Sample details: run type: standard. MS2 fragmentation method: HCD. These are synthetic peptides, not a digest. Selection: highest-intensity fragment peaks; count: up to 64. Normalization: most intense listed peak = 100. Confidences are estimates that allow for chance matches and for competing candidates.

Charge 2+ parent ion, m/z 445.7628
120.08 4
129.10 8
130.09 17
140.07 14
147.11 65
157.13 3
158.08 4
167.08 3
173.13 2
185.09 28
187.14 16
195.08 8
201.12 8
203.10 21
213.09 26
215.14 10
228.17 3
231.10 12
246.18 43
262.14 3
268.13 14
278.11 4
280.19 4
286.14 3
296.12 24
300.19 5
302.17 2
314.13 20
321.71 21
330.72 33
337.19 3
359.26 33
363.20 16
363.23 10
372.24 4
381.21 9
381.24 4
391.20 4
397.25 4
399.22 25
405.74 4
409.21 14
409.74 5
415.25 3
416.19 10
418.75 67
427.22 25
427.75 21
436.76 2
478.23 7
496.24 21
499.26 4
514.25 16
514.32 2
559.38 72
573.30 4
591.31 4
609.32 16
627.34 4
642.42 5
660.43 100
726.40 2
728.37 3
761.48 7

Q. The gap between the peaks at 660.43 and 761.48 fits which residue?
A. They sit 101.05 apart, and that matches threonine (T) (residue mass 101.05).

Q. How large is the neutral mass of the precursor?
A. 889.511 Da, calculated as (m/z − 1.00728) × 2.

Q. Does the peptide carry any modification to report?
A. No, none.

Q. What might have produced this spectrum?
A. ETTLSLVK
Confidence: 0.99
Other candidates: nothing close

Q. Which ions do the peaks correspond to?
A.
ion	m/z
y1-H2O	129.10
y1-NH3	130.09
y1	147.11
int(LS-CO)	173.13
int(LS)	201.12
a2	203.10
b2-H2O	213.09
y4-NH3^2	215.14
y2-H2O	228.17
b2	231.10
y2	246.18
y5^2	280.19
int(SLV)	300.19
int(TLS)	302.17
b3-H2O	314.13
y6-H2O^2	321.71
y6^2	330.72
y3	359.26
y7-H2O^2	372.24
y7^2	381.24
int(TLSL)	415.25
b4-H2O	427.22
prec-H2O^2	436.76
b5-H2O	514.25
y5	559.38
b6-H2O	627.34
y6-H2O	642.42
y6	660.43
b7-H2O	726.40
y7	761.48

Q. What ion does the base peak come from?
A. Peak at m/z 660.43, assigned y6: the last 6 residues (TLSLVK), charge 1+.

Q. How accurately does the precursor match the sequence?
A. Using the theoretical m/z of 445.7633, one obtains an error of -1.1 ppm.

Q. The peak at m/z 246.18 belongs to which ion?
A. At m/z 246.18 the ion is y2, which denotes the last 2 residues (VK), charge 1+.

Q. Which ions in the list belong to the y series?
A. y1, y2, y3, y5, y6 and y7.